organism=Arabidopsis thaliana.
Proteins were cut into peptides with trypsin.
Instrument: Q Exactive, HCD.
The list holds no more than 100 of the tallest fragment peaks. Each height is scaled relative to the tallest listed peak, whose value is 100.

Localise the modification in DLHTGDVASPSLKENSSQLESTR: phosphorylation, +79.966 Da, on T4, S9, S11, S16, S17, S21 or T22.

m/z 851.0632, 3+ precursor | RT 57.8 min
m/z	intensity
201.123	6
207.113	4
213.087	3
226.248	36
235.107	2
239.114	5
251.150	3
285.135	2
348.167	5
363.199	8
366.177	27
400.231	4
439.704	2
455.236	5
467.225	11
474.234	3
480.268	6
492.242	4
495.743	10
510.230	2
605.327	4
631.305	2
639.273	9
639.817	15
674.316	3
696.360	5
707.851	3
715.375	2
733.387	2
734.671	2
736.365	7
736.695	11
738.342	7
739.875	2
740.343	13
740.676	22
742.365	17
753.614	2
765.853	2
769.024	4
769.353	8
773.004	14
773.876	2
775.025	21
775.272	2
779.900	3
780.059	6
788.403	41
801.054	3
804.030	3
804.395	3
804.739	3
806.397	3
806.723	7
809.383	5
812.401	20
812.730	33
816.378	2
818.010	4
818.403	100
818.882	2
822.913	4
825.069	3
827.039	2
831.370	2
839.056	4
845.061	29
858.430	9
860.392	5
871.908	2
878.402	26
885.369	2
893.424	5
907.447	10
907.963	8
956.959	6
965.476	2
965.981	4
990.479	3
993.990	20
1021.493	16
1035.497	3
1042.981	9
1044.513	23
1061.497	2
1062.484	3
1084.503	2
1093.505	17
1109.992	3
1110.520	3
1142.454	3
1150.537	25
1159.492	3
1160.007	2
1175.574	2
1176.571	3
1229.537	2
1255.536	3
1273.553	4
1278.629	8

Take y13++ at 739.875 and y14++ at 788.403: this evidence fits S9 and not S11. It is S9, and not T4, that fits b4 at 467.225, b6 at 639.273 and y19++ at 1042.981. Ion(s) y14++ at 788.403, y9 at 1021.493 and y10 at 1150.537: match for S9, no match for S16. Result: site S9, DLHTGDVAS(+79.97)PSLKENSSQLESTR.

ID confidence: 0.99
Assignments: a2 201.123 | int HT 239.114 | int LH 251.150 | b3-H2O 348.167 | y3 363.199 | b3 366.177 | b9-H3PO4++ 439.704 | b4 467.225 | y4-H2O 474.234 | y4 492.242 | y5 605.327 | y11-NH3++ 631.305 | b6 639.273 | y11++ 639.817 | y12++ 696.360 | y6-H2O 715.375 | y6 733.387 | b7 738.342 | y13++ 739.875 | b14++ 765.853 | b15-H3PO4++ 773.876 | y21+++ 775.025 | y14++ 788.403 | b8 809.383 | parent-H3PO4+++ 818.403 | y15-H3PO4++ 822.913 | parent-H2O+++ 845.061 | y16-H3PO4++ 858.430 | y15++ 871.908 | b9-H3PO4 878.402 | y8 907.447 | y17-H3PO4++ 907.963 | y17++ 956.959 | y18-H3PO4++ 965.476 | y18-H3PO4++ isotope 965.981 | y19-H3PO4++ 993.990 | y9 1021.493 | y19++ 1042.981 | y20-H3PO4++ 1044.513 | b11-H3PO4 1062.484 | y20-H2O++ 1084.503 | y20++ 1093.505 | b11-H2O 1142.454 | y10 1150.537 | b12-H3PO4 1175.574 | b12-H3PO4 isotope 1176.571 | b12-H2O 1255.536 | b12 1273.553 | y11 1278.629